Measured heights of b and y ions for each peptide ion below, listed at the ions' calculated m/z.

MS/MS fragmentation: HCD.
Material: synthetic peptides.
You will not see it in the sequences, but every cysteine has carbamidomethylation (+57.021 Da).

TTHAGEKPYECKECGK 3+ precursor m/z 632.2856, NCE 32
147.11  6 (y1)
203.10  8 (b2)
204.13  11 (y2)
340.16  28 (b3)
364.16  21 (y3)
391.17  6 (y6²⁺)
411.20  15 (b4)
493.21  6 (y4)
537.22  4 (y8²⁺)
585.75  30 (y9²⁺)
597.26  11 (b6)
621.30  6 (y5)
649.80  19 (y10²⁺)
714.32  6 (y11²⁺)
725.36  4 (b7)
742.83  62 (y12²⁺)
766.35  4 (b13²⁺)
778.35  100 (y13²⁺)
781.33  21 (y6)
846.36  4 (b14²⁺)
846.88  45 (y14²⁺)
910.38  15 (y7)
1073.44  13 (y8)
1170.49  38 (y9)

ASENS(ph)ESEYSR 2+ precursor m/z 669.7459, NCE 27
159.08  22 (b2)
175.12  19 (y1)
262.15  46 (y2)
288.12  10 (b3)
402.16  18 (b4)
425.21  55 (y3)
526.19  17 (y8²⁺)
554.26  30 (y4)
590.71  40 (y9²⁺)
634.23  40 (y10²⁺)
641.29  100 (y5)
698.20  3 (b6)
770.33  30 (y6)
937.33  38 (y7)
1051.37  42 (y8)
1180.42  8 (y9)

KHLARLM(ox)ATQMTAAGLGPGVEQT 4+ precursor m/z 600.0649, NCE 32
120.07  38 (y1)
127.09  6 (b3³⁺)
248.12  13 (y2)
266.16  4 (b2)
377.17  7 (y3)
379.25  3 (b3)
466.92  11 (b12³⁺)
469.27  2 (b8²⁺)
490.60  4 (b13³⁺)
514.27  5 (b14³⁺)
519.80  9 (b9²⁺)
533.28  4 (b15³⁺)
570.98  1 (b16³⁺)
583.83  53 (b10²⁺)
589.98  2 (b17³⁺)
630.31  37 (y6)
641.34  3 (b19³⁺)
649.35  31 (b11²⁺)
687.33  28 (y7)
699.87  34 (b12²⁺)
717.38  2 (b21³⁺)
735.39  57 (b13²⁺)
770.91  23 (b14²⁺)
799.42  100 (b15²⁺)
800.41  43 (y8)
855.96  17 (b16²⁺)
857.44  7 (y9)
884.47  22 (b17²⁺)
961.51  7 (b19²⁺)

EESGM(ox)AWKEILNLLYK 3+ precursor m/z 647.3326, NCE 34
147.11  40 (y1)
259.09  19 (b2)
310.18  100 (y2)
346.12  2 (b3)
382.24  2 (y6²⁺)
423.26  39 (y3)
536.34  24 (y4)
567.35  25 (y9²⁺)
650.39  66 (y5)
660.39  13 (y10²⁺)
695.91  18 (y11²⁺)
763.47  90 (y6)
769.43  9 (y12²⁺)
797.94  19 (y13²⁺)
841.45  45 (y14²⁺)
876.56  34 (y7)
905.97  4 (y15²⁺)
1005.60  44 (y8)
1064.44  3 (b9)
1133.69  21 (y9)
1319.77  4 (y10)
1390.81  2 (y11)

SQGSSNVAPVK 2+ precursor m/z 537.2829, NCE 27
147.11  27 (y1)
216.10  54 (b2)
273.12  8 (b3)
343.23  54 (y3)
414.27  23 (y4)
627.38  4 (y6)
660.29  4 (b7)
714.41  8 (y7)
731.33  8 (b8)
801.45  12 (y8)
858.47  100 (y9)
927.45  8 (b10)

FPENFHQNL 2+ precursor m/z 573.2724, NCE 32
132.10  18 (y1)
245.13  30 (b2)
246.14  17 (y2)
374.20  8 (y3)
386.67  6 (b6²⁺)
450.70  14 (b7²⁺)
488.21  17 (b4)
499.74  100 (y8²⁺)
507.73  12 (b8²⁺)
511.26  34 (y4)
635.28  6 (b5)
658.33  10 (y5)
772.37  56 (y6)
900.40  10 (b7)
901.42  53 (y7)
998.47  43 (y8)